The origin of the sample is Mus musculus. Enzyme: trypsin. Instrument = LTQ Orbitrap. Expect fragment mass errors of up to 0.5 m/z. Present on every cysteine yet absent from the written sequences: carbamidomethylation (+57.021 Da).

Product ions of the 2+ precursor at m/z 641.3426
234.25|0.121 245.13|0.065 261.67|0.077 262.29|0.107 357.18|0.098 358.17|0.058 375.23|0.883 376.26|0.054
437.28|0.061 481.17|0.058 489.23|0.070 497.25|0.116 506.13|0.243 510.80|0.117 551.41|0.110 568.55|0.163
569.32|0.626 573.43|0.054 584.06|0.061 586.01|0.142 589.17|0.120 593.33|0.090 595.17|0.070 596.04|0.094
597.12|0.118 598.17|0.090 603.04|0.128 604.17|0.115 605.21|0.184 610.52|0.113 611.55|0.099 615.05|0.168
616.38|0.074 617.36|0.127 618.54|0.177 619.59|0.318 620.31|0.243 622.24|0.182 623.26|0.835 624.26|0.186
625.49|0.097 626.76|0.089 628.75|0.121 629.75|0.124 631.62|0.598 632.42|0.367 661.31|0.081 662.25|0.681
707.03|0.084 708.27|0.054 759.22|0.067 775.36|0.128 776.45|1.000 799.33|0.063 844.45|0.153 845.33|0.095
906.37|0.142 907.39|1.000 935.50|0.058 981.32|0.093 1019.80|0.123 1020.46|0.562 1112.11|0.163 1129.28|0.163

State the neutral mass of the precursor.
In daltons, 1280.671, from (m/z − 1.00728) × 2.

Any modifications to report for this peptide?
Yes. Reportable: a heavy SILAC label on K11.

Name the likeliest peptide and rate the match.
NFLMNPQNGLK[Label:13C(6)]
Probability correct: 0.99
Alternative assignments: -

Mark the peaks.
907.39 y8
776.45 y7
375.23 b3
662.25 y6
1020.46 y9
620.31 b5
506.13 b4
1129.28 b10
510.80 y9^2+
357.18 b3-H2O
489.23 b4-NH3
759.22 y7-NH3
245.13 b2-NH3
437.28 y4
376.26 b3 isotope